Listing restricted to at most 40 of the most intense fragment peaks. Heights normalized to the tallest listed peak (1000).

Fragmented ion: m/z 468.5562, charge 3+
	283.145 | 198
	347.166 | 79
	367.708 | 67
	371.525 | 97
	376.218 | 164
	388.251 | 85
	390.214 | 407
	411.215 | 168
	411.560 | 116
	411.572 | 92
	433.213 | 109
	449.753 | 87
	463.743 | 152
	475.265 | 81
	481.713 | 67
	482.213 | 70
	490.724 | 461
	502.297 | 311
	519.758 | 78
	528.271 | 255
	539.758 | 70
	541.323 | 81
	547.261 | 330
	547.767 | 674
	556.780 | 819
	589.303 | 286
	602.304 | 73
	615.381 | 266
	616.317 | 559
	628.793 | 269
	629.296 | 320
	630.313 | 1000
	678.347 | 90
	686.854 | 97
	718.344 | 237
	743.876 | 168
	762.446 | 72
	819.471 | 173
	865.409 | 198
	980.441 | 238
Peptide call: FYIDFENKDGR
ID confidence: near certain, 99%
Molecular formula: C64H90N16O20 | Precursor mass error: -3.5 ppm | Order taken from the database: D9-R11
Peak annotations: a2 283.145, y3 347.166, y7++ 433.213, y4 475.265, y8-H2O++ 481.713, y8-NH3++ 482.213, y8++ 490.724, y9++ 547.261, y5 589.303, y10++ 628.793, y10++ isotope 629.296, y6 718.344, y7 865.409, y8 980.441

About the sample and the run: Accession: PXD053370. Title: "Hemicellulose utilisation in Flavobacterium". Species of origin: Flavobacterium sp. F52. Sample details: material: whole cells; medium: minimal A medium with glucose. Enzyme: trypsin. The instrument used was Orbitrap Fusion.